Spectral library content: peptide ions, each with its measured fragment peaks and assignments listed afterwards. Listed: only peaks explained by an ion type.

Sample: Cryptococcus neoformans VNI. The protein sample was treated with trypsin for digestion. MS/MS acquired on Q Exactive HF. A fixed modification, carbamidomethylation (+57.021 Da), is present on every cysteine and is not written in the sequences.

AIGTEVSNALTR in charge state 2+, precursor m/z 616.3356
72.081 11 immonium V
86.097 67 immonium L/I
157.133 100 a2
159.076 6 internal-GT
175.119 6 y1
185.128 53 b2
242.149 10 b3
276.166 9 y2
343.195 10 b4
389.248 7 y3
454.229 6 b5-H2O
472.240 6 b5
515.267 6 y10-H2O^2
574.328 7 y5
607.329 10 prec-H2O^2
661.361 29 y6
760.428 16 y7
Confidence: 99%

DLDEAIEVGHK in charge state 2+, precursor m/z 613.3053
72.081 10 immonium V
84.081 4 immonium K-NH3
86.097 29 immonium L/I
88.040 3 a1
129.102 6 y1-H2O
147.113 13 y1
201.123 100 a2
229.118 43 b2
245.077 15 internal-DE
284.174 3 y2
316.114 10 internal-DEA
323.182 3 y3-H2O
326.134 4 b3-H2O
341.193 15 y3
344.145 24 b3
440.261 10 y4
445.192 3 a4
473.188 8 b4
499.252 10 y9^2
526.215 3 b5-H2O
544.226 13 b5
551.292 4 y5-H2O
569.304 22 y5
682.388 18 y6
753.425 10 y7
Confidence: 99%

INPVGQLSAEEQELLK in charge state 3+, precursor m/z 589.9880
60.045 10 immonium S
70.066 16 immonium P
72.081 18 immonium V
84.045 7 immonium E-H2O
84.081 4 immonium K-NH3
86.097 100 immonium L/I
101.071 4 immonium Q
102.055 8 immonium E
129.102 6 y1-H2O
130.086 6 y1-NH3
131.081 3 internal-SA-CO
147.113 13 y1
159.076 3 internal-SA
169.133 6 internal-PV-CO
183.113 6 internal-LS-H2O
186.087 7 internal-GQ
187.143 8 y3^2
197.128 6 internal-PV
200.139 3 a2
201.086 4 internal-AE
201.123 4 internal-LS
211.107 6 b2-NH3
228.134 23 b2
260.196 5 y2
373.279 3 y3
382.208 6 internal-PVGQ
424.254 3 b4
582.325 4 internal-PVGQLS
609.333 12 b6
630.379 3 y5
722.416 4 b7
759.422 3 y6
Confidence: 99%

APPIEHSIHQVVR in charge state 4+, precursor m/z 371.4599
70.066 100 immonium P
72.082 3 immonium V
86.097 19 immonium L/I
101.072 2 immonium Q
110.072 15 immonium H
141.103 35 a2
169.098 13 b2
175.119 7 y1
267.109 2 internal-EH
274.188 4 y2
319.691 6 y5^2
373.256 8 y3
419.747 2 y7^2
438.915 12 y11^3
471.266 3 y12^3
488.277 4 y8^2
501.315 10 y4
543.795 4 y9-H2O^2
552.800 7 y9^2
609.343 4 y10^2
638.375 4 y5
657.869 2 y11^2
Confidence: 99%

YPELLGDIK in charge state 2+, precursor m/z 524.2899
70.066 50 immonium P
84.081 10 immonium K-NH3
86.097 63 immonium L/I
102.055 6 immonium E
129.102 29 y1-H2O
130.086 9 y1-NH3
136.076 88 immonium Y
147.113 35 y1
199.107 6 internal-PE-CO
199.180 8 internal-LL-CO
215.139 8 internal-EL-CO
227.102 17 internal-PE
227.175 5 internal-LL
233.128 28 a2
242.186 8 y2-H2O
243.133 5 internal-EL
260.196 100 y2
261.123 24 b2
340.186 11 internal-PEL
375.223 4 y3
390.165 11 b3
399.222 4 internal-LLGD
432.245 17 y4
442.757 67 y8^2
475.254 5 a4
503.246 6 b4
545.328 15 y5
616.333 5 b5
625.317 15 internal-PELLGD
658.413 14 y6
787.455 16 y7
788.381 8 b7
884.510 5 y8
Confidence: 99%